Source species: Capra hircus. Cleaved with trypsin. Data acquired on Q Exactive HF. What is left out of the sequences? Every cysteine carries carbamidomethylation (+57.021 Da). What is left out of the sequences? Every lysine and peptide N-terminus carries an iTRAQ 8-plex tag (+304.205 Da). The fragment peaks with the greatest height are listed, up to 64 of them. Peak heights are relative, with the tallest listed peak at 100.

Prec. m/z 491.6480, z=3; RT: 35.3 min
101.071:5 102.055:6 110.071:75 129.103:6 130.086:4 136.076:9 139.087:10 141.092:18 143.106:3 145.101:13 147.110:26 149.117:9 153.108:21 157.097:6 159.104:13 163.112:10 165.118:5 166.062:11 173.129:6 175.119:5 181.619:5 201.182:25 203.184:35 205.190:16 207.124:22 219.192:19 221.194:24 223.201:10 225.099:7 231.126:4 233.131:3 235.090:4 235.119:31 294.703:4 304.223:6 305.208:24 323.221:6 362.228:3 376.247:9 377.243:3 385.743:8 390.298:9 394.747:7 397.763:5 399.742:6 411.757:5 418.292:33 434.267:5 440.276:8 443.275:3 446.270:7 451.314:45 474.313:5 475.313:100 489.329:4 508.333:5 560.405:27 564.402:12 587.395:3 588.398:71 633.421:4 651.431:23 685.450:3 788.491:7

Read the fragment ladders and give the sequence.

In neutral form, the 3+ precursor at m/z 491.6480 has a mass of 1471.922 Da.

y series (read from the C-terminus; start 19.018, water plus a proton):
y1 451.314: +432.296 = K(+304.21)
y2 564.402: +113.088 = L/I
y3 651.431: +87.029 = S
y4 788.491: +137.060 = H
Step from the final y ion to the whole peptide (MH+): 684.44 = a stretch of undetermined residues

We read the b series from the N-terminus, starting from a proton (1.007):
b1 418.292: +417.285 = L/I with the terminal +304.21
b2 475.313: +57.021 = G
b3 588.398: +113.085 = L/I
b4 685.450: +97.052 = P

Record: peptide IGLPHSIK, matched; mass 1471.934 Da, calculated. The mass differences alone cannot distinguish L from I.

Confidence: 99%
Annotation:
ion	m/z
immonium H	110.071
int(PH-CO)	207.124
int(HS)	225.099
int(PH)	235.119
cleaved tag	305.208
y4-H2O 2+	385.743
a1	390.298
y4 2+	394.747
b5 2+	411.757
b1	418.292
y5-H2O 2+	434.267
y5 2+	443.275
b6-H2O 2+	446.270
y1	451.314
b2	475.313
a3	560.405
y2	564.402
b3	588.398
y3-H2O	633.421
y3	651.431
b4	685.450
y4	788.491